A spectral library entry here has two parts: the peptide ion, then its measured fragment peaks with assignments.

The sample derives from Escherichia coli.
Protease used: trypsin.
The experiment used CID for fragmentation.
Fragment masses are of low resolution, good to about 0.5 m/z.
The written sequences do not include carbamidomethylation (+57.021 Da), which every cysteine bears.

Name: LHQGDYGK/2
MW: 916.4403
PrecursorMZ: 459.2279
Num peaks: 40
166.01 4
178.06 5
223.11 6 a2
234.11 17
251.13 68 b2
252.07 5
360.96 4
367.14 63 y3
368.16 7 y3 isotope
379.11 16 b3
385.17 3
392.34 3
394.84 3
402.69 72 y7++
407.47 12
415.05 5
423.06 4
424.07 3
436.25 3 b4
437.29 8
438.07 5
441.01 26
441.75 58
447.47 8
449.93 37 prec-H2O++
450.71 52
453.21 8
516.19 3
534.12 4 b5-NH3
539.15 25 y5
540.12 5 y5 isotope
551.14 57 b5
552.12 8 b5 isotope
649.14 9 y6-H2O
650.16 38 y6-NH3
651.13 9 y6-NH3 isotope
667.21 100 y6
668.16 20 y6 isotope
714.18 3 b6
771.24 6 b7
Posterior probability: 99%

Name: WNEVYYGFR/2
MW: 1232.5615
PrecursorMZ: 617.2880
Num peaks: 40
284.06 10 b2-NH3
301.08 16 b2
372.11 7
379.08 13 y3
413.09 11 b3-NH3
414.08 9
430.05 10 b3
431.06 7
466.01 7
484.06 9
502.18 13
503.42 7
512.13 13 b4-NH3
529.13 13 b4
542.16 24 y4
543.22 13
557.93 8
573.93 7
582.24 8
594.92 7
599.31 29
600.21 56
601.22 9
602.02 7
602.94 10
606.11 7
608.82 100
609.76 13
705.19 43 y5
706.22 30
784.19 7
804.27 19 y6
805.29 17
822.28 10
823.22 17
933.26 24 y7
934.28 24
935.38 8
936.30 7
1007.37 10
Posterior probability: 99%